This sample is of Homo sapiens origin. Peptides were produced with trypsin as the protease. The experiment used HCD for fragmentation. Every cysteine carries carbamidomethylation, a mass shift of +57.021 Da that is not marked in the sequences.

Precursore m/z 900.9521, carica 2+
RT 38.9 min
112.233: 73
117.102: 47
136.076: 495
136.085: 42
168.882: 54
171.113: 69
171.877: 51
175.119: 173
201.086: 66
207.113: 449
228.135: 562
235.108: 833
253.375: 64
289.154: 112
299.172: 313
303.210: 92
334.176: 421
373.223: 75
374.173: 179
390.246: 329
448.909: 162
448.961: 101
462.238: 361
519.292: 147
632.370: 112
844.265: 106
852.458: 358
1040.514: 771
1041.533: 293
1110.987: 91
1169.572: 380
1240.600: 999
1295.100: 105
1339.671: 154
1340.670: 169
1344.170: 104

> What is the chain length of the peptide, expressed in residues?
16 amino acid residues.

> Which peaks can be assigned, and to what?
- Y immonium, 136.076
- int(AV), 171.113
- y_1, 175.119
- int(AE), 201.086
- a_2, 207.113
- int(VQ), 228.135
- b_2, 235.108
- int(AVQ), 299.172
- y_2, 303.210
- b_3, 334.176
- y_3-NH3, 373.223
- y_3, 390.246
- b_4, 462.238
- y_4, 519.292
- y_5, 632.370
- y_7, 852.458
- y_9, 1040.514
- y_10, 1169.572
- y_11, 1240.600
- y_12, 1339.671
- y_12 13C, 1340.670

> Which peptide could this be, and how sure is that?
YAVQVAEGMGYLESKR (very high, 99%)

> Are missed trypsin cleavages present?
Cleavage did not occur after K15; the total is 1.

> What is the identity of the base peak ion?
Ion y_11 is the peak at m/z 1240.600: the last 11 residues (AEGMGYLESKR), charge 1+.

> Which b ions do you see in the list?
b2, b3 and b4.